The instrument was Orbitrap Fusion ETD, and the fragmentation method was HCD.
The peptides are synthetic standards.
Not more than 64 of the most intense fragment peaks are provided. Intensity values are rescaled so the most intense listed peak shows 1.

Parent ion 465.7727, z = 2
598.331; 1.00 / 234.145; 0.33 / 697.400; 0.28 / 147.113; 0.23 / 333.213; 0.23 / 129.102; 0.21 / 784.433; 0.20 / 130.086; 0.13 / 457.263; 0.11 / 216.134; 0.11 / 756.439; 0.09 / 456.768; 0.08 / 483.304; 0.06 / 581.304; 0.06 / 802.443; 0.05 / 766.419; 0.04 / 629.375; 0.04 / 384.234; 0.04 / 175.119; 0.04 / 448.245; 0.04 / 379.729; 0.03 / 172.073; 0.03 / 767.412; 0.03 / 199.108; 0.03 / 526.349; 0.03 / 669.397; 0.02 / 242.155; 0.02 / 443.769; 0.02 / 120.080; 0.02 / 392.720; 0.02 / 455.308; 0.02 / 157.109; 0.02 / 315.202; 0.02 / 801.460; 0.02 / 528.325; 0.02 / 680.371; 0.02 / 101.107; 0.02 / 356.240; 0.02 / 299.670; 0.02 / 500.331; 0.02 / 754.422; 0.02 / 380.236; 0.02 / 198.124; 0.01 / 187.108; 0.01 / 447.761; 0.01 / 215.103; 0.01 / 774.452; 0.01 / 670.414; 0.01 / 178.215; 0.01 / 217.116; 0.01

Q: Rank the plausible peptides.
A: RNIVDVSK
Assignment confidence: 95%

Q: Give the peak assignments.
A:
y_1 147.113
y_2 234.145
y_3 333.213
y_4 448.245
b_3 384.234
b_4 483.304
b_4(2+) 242.155
b_5 598.331
b_5(2+) 299.670
b_6 697.400
b_7 784.433
b_7(2+) 392.720
y_1-H2O 129.102
y_1-NH3 130.086
y_2-H2O 216.134
y_2-NH3 217.116
y_3-H2O 315.202
b_5-NH3 581.304
b_6-NH3 680.371
b_7-H2O 766.419
b_7-NH3 767.412
a_3 356.240
a_4 455.308
a_7 756.439
parent-H2O(2+) 456.768
parent-NH3(2+) 457.263
internal VS 187.108
internal VD 215.103
imm K 101.107

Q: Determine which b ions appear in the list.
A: b3, b4, b5, b6 and b7.